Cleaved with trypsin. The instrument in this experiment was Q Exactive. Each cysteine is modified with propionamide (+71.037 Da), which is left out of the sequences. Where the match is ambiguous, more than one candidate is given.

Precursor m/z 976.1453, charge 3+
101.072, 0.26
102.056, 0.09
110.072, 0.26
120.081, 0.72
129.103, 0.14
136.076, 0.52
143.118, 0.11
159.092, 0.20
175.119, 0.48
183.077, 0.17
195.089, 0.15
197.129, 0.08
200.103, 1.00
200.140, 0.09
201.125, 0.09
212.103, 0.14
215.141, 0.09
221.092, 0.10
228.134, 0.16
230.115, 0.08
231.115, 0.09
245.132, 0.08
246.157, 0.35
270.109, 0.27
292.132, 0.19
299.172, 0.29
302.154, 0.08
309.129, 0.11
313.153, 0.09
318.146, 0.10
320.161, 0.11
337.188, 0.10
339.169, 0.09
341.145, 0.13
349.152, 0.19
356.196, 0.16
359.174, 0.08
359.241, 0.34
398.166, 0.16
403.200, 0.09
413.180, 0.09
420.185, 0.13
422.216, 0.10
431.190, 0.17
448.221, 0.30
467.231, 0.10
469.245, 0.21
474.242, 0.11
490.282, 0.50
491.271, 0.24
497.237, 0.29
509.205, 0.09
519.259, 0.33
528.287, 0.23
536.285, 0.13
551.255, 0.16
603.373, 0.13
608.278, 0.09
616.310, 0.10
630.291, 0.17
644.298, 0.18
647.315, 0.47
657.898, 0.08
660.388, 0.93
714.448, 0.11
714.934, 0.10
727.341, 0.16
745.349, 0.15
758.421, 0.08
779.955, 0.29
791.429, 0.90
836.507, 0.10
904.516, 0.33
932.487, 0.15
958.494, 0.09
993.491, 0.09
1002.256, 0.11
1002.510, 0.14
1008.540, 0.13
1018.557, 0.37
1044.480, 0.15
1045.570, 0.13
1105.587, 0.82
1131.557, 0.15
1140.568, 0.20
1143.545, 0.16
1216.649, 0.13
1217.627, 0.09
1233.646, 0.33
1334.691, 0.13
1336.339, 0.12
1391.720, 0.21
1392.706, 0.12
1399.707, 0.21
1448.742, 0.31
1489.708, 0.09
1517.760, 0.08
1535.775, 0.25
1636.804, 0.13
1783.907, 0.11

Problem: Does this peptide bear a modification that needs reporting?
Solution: Negative.

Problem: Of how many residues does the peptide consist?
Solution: It has 29 residues.

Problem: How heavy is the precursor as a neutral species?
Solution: Mass (neutral) 2925.414 Da, computed as (m/z − 1.00728) × 3.

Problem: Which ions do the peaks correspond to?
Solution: 175.119: y1+, 246.157: y2+, 359.241: y3+, 490.282: y4+, 603.373: y5+, 660.388: y6+, 791.429: y7+, 904.516: y8+, 1018.557: y9+, 1105.587: y10+, 1233.646: y11+, 1334.691: y12+, 1391.720: y13+, 1448.742: y14+, 1535.775: y15+, 1636.804: y16+, 1783.907: y17+, 1140.568: y23++, 200.103: b2+, 299.172: b3+, 356.196: b4+, 519.259: b5+, 647.315: b6+, 1044.480: b11+, 1143.545: b12+, 1517.760: y15-H2O+, 1131.557: y23-H2O++, 183.077: b2-NH3+, 339.169: b4-NH3+, 630.291: b6-NH3+, 727.341: b7-NH3+, 200.140: internal QV-CO, 212.103: internal TQ-H2O, 221.092: internal GY, 228.134: internal QV, 230.115: internal TQ, 245.132: internal LM, 270.109: internal PGD, 292.132: internal YQ, 302.154: internal LMG, 320.161: internal VGY, 341.145: internal PGDA, 349.152: internal GYQ, 359.174: internal NLM, 398.166: internal QPGD, 431.190: internal TQSN, 448.221: internal QVGY, 497.237: internal PGDAGV, 101.072: imm(Q), 120.081: imm(F), 136.076: imm(Y)

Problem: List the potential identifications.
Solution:
- AQVGYQPGDAGVFTSGGTQSNLMGLMLAR, probability 99%

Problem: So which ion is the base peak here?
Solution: The identity of the m/z 200.103 peak is b2+: the first 2 residues (AQ), charge 1+.